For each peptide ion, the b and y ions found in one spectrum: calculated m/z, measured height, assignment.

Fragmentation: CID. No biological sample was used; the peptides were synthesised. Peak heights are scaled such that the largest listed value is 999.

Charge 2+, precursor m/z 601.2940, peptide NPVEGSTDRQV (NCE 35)
[
    212.103; 111 (b2)
    311.171; 333 (b3)
    440.214; 481 (b4)
    478.725; 111 (b9++)
    495.746; 222 (y9++)
    497.235; 74 (b5)
    542.755; 74 (b10++)
    544.273; 592 (y10++)
    584.267; 333 (b6)
    618.321; 111 (y5)
    705.353; 148 (y6)
    762.374; 999 (y7)
    891.417; 740 (y8)
    990.485; 148 (y9)
]

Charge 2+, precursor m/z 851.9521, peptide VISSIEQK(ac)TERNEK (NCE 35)
[
    276.155; 10 (y2)
    300.192; 20 (b3)
    387.224; 40 (b4)
    390.198; 100 (y3)
    464.261; 30 (b8++)
    473.751; 10 (y7++)
    500.308; 30 (b5)
    537.781; 20 (y8++)
    546.299; 320 (y4)
    602.302; 60 (y9++)
    629.350; 50 (b6)
    657.357; 70 (b11++)
    658.844; 120 (y10++)
    675.342; 130 (y5)
    702.360; 280 (y11++)
    714.378; 40 (b12++)
    745.876; 999 (y12++)
    757.409; 40 (b7)
    776.390; 380 (y6)
    778.899; 170 (b13++)
    802.418; 200 (y13++)
    927.515; 70 (b8)
    946.495; 280 (y7)
    1028.562; 20 (b9)
    1074.554; 390 (y8)
    1157.605; 50 (b10)
    1203.596; 470 (y9)
    1313.706; 190 (b11)
    1316.680; 60 (y10)
    1403.713; 30 (y11)
    1427.749; 130 (b12)
    1490.745; 150 (y12)
    1556.792; 230 (b13)
]

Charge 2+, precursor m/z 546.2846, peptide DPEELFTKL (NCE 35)
[
    213.087; 60 (b2)
    260.197; 140 (y2)
    342.130; 130 (b3)
    361.245; 190 (y3)
    440.245; 30 (y7++)
    471.172; 509 (b4)
    480.737; 919 (b8++)
    488.771; 180 (y8++)
    508.313; 350 (y4)
    584.256; 420 (b5)
    621.397; 270 (y5)
    731.325; 390 (b6)
    750.440; 200 (y6)
    832.372; 999 (b7)
    879.482; 130 (y7)
    960.467; 549 (b8)
]

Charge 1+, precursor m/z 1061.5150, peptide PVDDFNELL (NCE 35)
[
    312.155; 30 (b3)
    374.229; 10 (y3)
    427.182; 340 (b4)
    488.271; 20 (y4)
    574.251; 210 (b5)
    635.340; 50 (y5)
    688.294; 180 (b6)
    817.336; 589 (b7)
    865.394; 10 (y7)
    930.420; 999 (b8)
]

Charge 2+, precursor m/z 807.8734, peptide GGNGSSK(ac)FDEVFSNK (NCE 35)
[
    261.156; 60 (y2)
    286.115; 50 (b4)
    348.188; 310 (y3)
    373.147; 20 (b5)
    389.180; 10 (b8++)
    446.693; 70 (b9++)
    460.179; 50 (b6)
    493.235; 20 (y8++)
    495.256; 779 (y4)
    511.215; 50 (b10++)
    560.749; 80 (b11++)
    578.288; 50 (y9++)
    594.325; 360 (y5)
    621.804; 30 (y10++)
    630.284; 80 (b7)
    634.283; 40 (b12++)
    665.320; 60 (y11++)
    677.799; 50 (b13++)
    693.830; 80 (y12++)
    723.367; 310 (y6)
    734.821; 50 (b14++)
    750.852; 170 (y13++)
    777.353; 90 (b8)
    779.363; 140 (y14++)
    838.394; 539 (y7)
    892.380; 170 (b9)
    985.463; 999 (y8)
    1021.422; 90 (b10)
    1120.491; 290 (b11)
    1155.568; 350 (y9)
    1242.600; 450 (y10)
    1267.559; 300 (b12)
    1329.632; 110 (y11)
    1354.591; 90 (b13)
    1386.654; 90 (y12)
    1468.634; 240 (b14)
]

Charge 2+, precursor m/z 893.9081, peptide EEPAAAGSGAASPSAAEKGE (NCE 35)
[
    333.177; 30 (y3)
    462.219; 40 (y4)
    498.219; 20 (b5)
    533.257; 40 (y5)
    569.257; 40 (b6)
    604.294; 40 (y6)
    626.278; 20 (b7)
    680.821; 30 (y16++)
    691.326; 20 (y7)
    713.310; 40 (b8)
    764.866; 999 (y18++)
    770.332; 20 (b9)
    788.378; 250 (y8)
    820.382; 50 (b19++)
    841.369; 40 (b10)
    875.411; 190 (y9)
    912.406; 70 (b11)
    946.448; 90 (y10)
    999.438; 110 (b12)
    1017.485; 40 (y11)
    1074.506; 90 (y12)
    1161.538; 50 (y13)
    1183.523; 20 (b14)
    1218.560; 190 (y14)
    1254.560; 30 (b15)
    1289.597; 120 (y15)
    1325.597; 30 (b16)
    1360.634; 50 (y16)
    1454.639; 40 (b17)
]

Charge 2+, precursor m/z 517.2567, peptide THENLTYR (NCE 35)
[
    175.119; 50 (y1)
    239.114; 450 (b2)
    338.182; 50 (y2)
    368.156; 160 (b3)
    430.201; 20 (b7++)
    439.230; 310 (y3)
    466.733; 569 (y7++)
    482.199; 50 (b4)
    552.314; 60 (y4)
    595.283; 50 (b5)
    666.357; 310 (y5)
    696.331; 20 (b6)
    795.400; 999 (y6)
    859.394; 30 (b7)
]

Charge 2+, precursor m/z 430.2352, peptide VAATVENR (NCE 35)
[
    171.113; 420 (b2)
    175.119; 10 (y1)
    242.150; 170 (b3)
    289.162; 90 (y2)
    343.198; 200 (b4)
    345.182; 170 (y6++)
    380.701; 40 (y7++)
    418.204; 509 (y3)
    442.266; 130 (b5)
    517.273; 380 (y4)
    571.309; 40 (b6)
    618.321; 380 (y5)
    685.352; 10 (b7)
    689.358; 999 (y6)
    760.395; 90 (y7)
]

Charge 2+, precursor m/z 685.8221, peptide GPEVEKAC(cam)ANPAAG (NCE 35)
[
    284.124; 40 (b3)
    315.166; 230 (y4)
    383.193; 40 (b4)
    429.209; 90 (y5)
    430.208; 20 (y9++)
    494.729; 20 (y10++)
    500.246; 40 (y6)
    512.235; 120 (b5)
    528.743; 60 (b10++)
    577.269; 70 (b11++)
    612.788; 470 (b12++)
    640.330; 340 (b6)
    648.306; 999 (b13++)
    657.311; 50 (y13++)
    660.277; 80 (y7)
    711.367; 140 (b7)
    731.314; 50 (y8)
    859.409; 90 (y9)
    871.398; 140 (b8)
    942.435; 210 (b9)
    988.452; 100 (y10)
    1056.478; 519 (b10)
    1087.520; 40 (y11)
]

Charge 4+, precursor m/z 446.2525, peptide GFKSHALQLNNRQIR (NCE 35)
[
    175.119; 20 (y1)
    205.097; 40 (b2)
    279.145; 60 (b5++)
    314.664; 120 (b6++)
    371.206; 80 (b7++)
    385.563; 30 (y9+++)
    400.728; 50 (y6++)
    409.242; 30 (y10+++)
    416.262; 10 (y3)
    435.235; 20 (b8++)
    454.929; 80 (y11+++)
    456.249; 10 (b12+++)
    457.270; 230 (y7++)
    483.939; 110 (y12+++)
    498.936; 20 (b13+++)
    521.299; 999 (y8++)
    526.638; 779 (y13+++)
    536.630; 30 (b14+++)
    557.283; 100 (b5)
    575.660; 10 (y14+++)
    577.841; 330 (y9++)
    605.820; 10 (b11++)
    613.360; 180 (y10++)
    628.320; 50 (b6)
    681.889; 50 (y11++)
    725.405; 50 (y12++)
    747.900; 10 (b13++)
]

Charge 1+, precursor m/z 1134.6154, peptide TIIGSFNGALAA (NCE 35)
[
    516.278; 67 (y6)
    663.346; 33 (y7)
    733.388; 67 (b7)
    750.378; 33 (y8)
    790.409; 67 (b8)
    807.400; 133 (y9)
    861.446; 283 (b9)
    920.484; 383 (y10)
    974.531; 716 (b10)
    1045.568; 999 (b11)
]